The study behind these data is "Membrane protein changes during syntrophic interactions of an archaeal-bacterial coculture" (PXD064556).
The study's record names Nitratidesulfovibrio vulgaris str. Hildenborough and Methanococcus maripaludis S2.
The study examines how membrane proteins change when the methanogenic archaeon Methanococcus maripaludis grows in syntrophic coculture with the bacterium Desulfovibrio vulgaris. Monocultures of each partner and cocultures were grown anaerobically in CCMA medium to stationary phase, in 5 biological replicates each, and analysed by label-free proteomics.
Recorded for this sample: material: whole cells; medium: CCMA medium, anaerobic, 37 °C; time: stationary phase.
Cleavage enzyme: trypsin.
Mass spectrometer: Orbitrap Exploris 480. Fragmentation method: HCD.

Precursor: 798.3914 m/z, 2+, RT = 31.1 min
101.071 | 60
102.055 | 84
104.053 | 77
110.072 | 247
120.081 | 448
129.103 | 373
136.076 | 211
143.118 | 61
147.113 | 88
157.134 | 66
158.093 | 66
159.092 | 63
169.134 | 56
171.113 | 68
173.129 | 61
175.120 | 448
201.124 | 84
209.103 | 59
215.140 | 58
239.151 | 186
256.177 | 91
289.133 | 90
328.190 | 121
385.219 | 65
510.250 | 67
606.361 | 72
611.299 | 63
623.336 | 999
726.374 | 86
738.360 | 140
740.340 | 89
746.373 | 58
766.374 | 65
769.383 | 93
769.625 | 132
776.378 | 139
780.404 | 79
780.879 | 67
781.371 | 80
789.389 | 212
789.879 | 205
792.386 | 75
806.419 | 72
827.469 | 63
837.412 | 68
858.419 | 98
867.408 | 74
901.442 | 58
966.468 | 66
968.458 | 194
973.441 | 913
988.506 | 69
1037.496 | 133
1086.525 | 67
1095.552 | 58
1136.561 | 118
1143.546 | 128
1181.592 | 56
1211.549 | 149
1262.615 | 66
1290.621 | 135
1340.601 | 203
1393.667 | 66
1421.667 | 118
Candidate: VREGWTEDLGFMR
Match probability: 99%
Modifications: none | Chemical formula: C70H106N20O21S | Precursor mass error: +7.5 ppm | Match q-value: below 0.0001 | From protein: GTPase Era (era, Q72G11) | Organism: Nitratidesulfovibrio vulgaris | Order not fixed by the main ion series: V1-R2, G4-W5
Peak labels:
101.071 | 60 = ?
102.055 | 84 = imm(E)
104.053 | 77 = imm(M)
110.072 | 247 = ?
120.081 | 448 = imm(F)
129.103 | 373 = ?
136.076 | 211 = ?
143.118 | 61 = LG-CO internal
147.113 | 88 = ?
157.134 | 66 = ?
158.093 | 66 = y1-NH3+
159.092 | 63 = imm(W)
169.134 | 56 = ?
171.113 | 68 = LG internal
173.129 | 61 = ?
175.120 | 448 = y1+
201.124 | 84 = ?
209.103 | 59 = ?
215.140 | 58 = ?
239.151 | 186 = b2-NH3+
256.177 | 91 = b2+
289.133 | 90 = y2-NH3+
328.190 | 121 = ?
385.219 | 65 = b3+
510.250 | 67 = y4+
606.361 | 72 = ?
611.299 | 63 = b5-NH3+
623.336 | 999 = y5+
726.374 | 86 = ?
738.360 | 140 = y6+
740.340 | 89 = y12-NH3++
746.373 | 58 = ?
766.374 | 65 = ?
769.383 | 93 = ?
769.625 | 132 = ?
776.378 | 139 = ?
780.404 | 79 = ?
780.879 | 67 = ?
781.371 | 80 = ?
789.389 | 212 = precursor-H2O++
789.879 | 205 = precursor-NH3++
792.386 | 75 = ?
806.419 | 72 = ?
827.469 | 63 = ?
837.412 | 68 = ?
858.419 | 98 = b7+
867.408 | 74 = y7+
901.442 | 58 = ?
966.468 | 66 = ?
968.458 | 194 = y8+
973.441 | 913 = b8+
988.506 | 69 = ?
1037.496 | 133 = ?
1086.525 | 67 = b9+
1095.552 | 58 = ?
1136.561 | 118 = ?
1143.546 | 128 = b10+
1181.592 | 56 = ?
1211.549 | 149 = y10+
1262.615 | 66 = a11+
1290.621 | 135 = b11+
1340.601 | 203 = y11+
1393.667 | 66 = a12+
1421.667 | 118 = b12+